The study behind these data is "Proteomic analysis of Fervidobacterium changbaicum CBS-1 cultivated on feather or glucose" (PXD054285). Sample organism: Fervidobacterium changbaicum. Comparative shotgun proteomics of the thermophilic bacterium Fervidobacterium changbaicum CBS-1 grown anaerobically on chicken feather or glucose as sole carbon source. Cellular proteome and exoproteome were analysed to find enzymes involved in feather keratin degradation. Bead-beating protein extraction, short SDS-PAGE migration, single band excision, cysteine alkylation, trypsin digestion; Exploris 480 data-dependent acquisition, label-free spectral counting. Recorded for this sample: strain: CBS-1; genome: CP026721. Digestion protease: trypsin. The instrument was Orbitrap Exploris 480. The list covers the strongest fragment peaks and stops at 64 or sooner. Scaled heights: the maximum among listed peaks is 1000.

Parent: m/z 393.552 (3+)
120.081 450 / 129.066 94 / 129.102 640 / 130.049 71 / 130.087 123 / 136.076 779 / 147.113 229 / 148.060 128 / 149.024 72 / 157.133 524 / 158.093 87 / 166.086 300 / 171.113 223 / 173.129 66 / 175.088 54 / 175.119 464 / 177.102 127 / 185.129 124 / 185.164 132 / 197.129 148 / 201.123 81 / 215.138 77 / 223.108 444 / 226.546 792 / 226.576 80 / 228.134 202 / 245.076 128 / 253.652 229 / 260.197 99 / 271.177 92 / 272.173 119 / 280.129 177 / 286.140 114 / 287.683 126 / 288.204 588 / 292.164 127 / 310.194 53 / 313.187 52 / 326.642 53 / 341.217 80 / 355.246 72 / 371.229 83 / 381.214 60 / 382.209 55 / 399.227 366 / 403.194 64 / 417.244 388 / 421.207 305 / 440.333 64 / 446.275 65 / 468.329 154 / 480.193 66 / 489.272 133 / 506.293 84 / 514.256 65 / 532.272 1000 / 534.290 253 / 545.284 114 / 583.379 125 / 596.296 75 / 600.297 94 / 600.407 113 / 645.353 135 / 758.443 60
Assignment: YKEILDEIR
Estimated confidence: 0.99
Modified residues: none; Chemical formula: C53H87N13O17; Calculated monoisotopic mass: 1177.6343 Da; Backbone bonds with an ion: 7 of 8; Precursor neutral mass: 1177.634 Da; Residues the ladder does not order: Y1-K2
Annotation:
y1 175.119
y2 288.204
y3 417.244
y4 532.272
y5 645.353
y6 758.443
b2 292.164
b3 421.207
b4 534.290
y1-NH3 158.093
y2-NH3 271.177
y4-H2O 514.256
b3-H2O 403.194
a4 506.293
internal-KEI 371.229
immonium Y 136.076